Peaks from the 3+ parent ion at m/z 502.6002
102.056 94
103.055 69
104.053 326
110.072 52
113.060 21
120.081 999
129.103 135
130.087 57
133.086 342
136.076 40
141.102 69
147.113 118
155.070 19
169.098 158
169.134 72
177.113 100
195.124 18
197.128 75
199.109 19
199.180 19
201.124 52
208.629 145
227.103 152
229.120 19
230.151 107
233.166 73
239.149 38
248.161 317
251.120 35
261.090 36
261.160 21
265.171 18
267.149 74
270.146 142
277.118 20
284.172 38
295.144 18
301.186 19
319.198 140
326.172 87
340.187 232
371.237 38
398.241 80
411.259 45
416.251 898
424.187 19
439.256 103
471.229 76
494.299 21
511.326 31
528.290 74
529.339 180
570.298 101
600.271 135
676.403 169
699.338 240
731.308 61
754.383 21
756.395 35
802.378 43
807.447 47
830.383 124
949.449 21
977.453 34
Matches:
* VPELMEMFLPATK: confident
Mods: none
Molecular formula: C69H112N14O19S2
Precursor mass error: +7.8 ppm
Share of listed intensity explained: 83%
Cleavages seen: 11 of 12
Measured neutral mass: 1504.779 Da
Fragment assignments: Imm-F (120.08), y4 (416.25), Imm-M (104.05), y2 (248.16), b6 (699.34), int(PEL) (340.19), y5 (529.34), y6 (676.40), int(PA) (169.10), int(PE) (227.10), y4++ (208.63), int(PAT) (270.15), y3 (319.20), int(PELME) (600.27), y1-H2O (129.10), b7 (830.38), y1 (147.11), y2-H2O (230.15), b4 (439.26), b5 (570.30), Imm-E (102.06), b3 (326.17), y4-H2O (398.24), int(PELM) (471.23), b2 (197.13), int(FL-CO) (233.17), a2 (169.13), int(PA-CO) (141.10), int(PELMEM) (731.31), y1-NH3 (130.09), y7 (807.45), a4 (411.26), int(ME) (261.09), b8 (977.45), y5-H2O (511.33), a8 (949.45), int(FL) (261.16), int(PE-CO) (199.11), y3-H2O (301.19), y5++ (265.17)

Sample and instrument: Source species: Homo sapiens. Sample conditions: material: cell line; strain: IGROV1CP. Digestion enzyme: trypsin. The spectra were recorded with HCD fragmentation.